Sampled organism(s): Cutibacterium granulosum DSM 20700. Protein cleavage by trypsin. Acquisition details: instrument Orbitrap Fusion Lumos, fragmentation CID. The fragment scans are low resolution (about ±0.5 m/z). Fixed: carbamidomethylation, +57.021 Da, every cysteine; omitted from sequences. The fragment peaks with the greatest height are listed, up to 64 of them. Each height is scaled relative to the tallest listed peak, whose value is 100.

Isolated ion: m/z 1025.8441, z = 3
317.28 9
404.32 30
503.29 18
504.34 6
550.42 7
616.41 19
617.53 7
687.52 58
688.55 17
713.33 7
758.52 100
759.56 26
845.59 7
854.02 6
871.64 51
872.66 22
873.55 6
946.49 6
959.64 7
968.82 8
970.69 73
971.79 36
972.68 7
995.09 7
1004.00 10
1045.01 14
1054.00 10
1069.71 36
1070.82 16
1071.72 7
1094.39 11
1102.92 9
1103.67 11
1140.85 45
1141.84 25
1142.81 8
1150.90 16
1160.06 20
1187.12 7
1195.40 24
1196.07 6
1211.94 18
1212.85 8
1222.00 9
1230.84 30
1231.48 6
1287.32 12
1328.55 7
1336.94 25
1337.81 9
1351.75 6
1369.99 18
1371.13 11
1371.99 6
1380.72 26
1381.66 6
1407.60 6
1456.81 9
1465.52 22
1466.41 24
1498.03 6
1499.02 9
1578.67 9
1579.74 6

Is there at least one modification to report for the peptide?
No.

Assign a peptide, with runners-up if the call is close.
YRDDYCTFNDDIQGTAAVVLAALVSAVK - firm

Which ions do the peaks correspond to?
y3 at 317.28; y4 at 404.32; y5 at 503.29; y5 isotope at 504.34; b4 at 550.42; y6 at 616.41; y6 isotope at 617.53; y7 at 687.52; y7 isotope at 688.55; b5 at 713.33; y8 at 758.52; y8 isotope at 759.56; b13++ at 854.02; y9 at 871.64; y9 isotope at 872.66; a7 at 946.49; b16-H2O++ at 959.64; b16++ at 968.82; y10 at 970.69; y10 isotope at 971.79; b17-H2O++ at 995.09; b17++ at 1004.00; y11 at 1069.71; y11 isotope at 1070.82; y12 at 1140.85; y12 isotope at 1141.84; b21++ at 1195.40; y13 at 1211.94; y13 isotope at 1212.85; b22++ at 1230.84; b23++ at 1287.32; b24++ at 1336.94; y15 at 1369.99; y15 isotope at 1371.13; b11 or b27++ at 1465.52; y16 at 1498.03; b12 at 1578.67; b12 isotope at 1579.74

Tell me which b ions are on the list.
b4, b5, b12, b13, b16, b17, b21, b22, b23 and b24.

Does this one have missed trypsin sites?
Count: 1. Location: after R2.

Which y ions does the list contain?
y3, y4, y5, y6, y7, y8, y9, y10, y11, y12, y13, y15 and y16.

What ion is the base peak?
Ion: y8. m/z: 758.52. Corresponds to the last 8 residues (AALVSAVK), charge 1+.